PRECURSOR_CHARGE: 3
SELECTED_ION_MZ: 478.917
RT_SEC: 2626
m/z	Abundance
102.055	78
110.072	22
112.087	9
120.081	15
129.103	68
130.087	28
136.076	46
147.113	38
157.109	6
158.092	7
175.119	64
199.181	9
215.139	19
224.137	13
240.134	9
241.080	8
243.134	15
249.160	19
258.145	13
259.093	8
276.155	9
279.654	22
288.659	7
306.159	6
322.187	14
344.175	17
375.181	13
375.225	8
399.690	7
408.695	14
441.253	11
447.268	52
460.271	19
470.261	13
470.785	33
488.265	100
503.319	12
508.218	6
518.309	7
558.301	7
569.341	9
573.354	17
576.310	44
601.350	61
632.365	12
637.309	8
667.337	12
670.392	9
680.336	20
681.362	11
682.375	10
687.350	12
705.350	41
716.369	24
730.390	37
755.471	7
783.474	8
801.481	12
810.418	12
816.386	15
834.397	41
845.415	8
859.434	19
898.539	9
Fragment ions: 175.119 -> y1, 447.268 -> y4, 224.137 -> y4(2+), 576.310 -> y5, 288.659 -> y5(2+), 705.350 -> y6, 834.397 -> y7, 375.181 -> b3, 488.265 -> b4, 601.350 -> b5, 730.390 -> b6, 859.434 -> b7, 157.109 -> y1-H2O, 158.092 -> y1-NH3, 558.301 -> y5-H2O, 279.654 -> y5-H2O(2+), 344.175 -> y6-H2O(2+), 816.386 -> y7-H2O, 408.695 -> y7-H2O(2+), 460.271 -> a4, 573.354 -> a5, 215.139 -> IE-CO internal, 241.080 -> EE-H2O internal, 243.134 -> IE internal, 259.093 -> EE internal, 102.055 -> immonium E, 112.087 -> immonium R-NH3
Best candidate: RMSLIEEEGSKR (near certain, 99%)
Molecular formula: C58H103N19O21S | Explained intensity: 57% | Cleavages seen: 7 of 11 | Protein match: Glycogen phosphorylase, liver form (PYGL, P06737) | Measured neutral mass: 1433.729 Da | Stretches of unproven order: R1-S3, G9-K11

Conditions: Organisms in this study: Homo sapiens and Mus musculus. Cleaved with trypsin. Acquired on Q Exactive.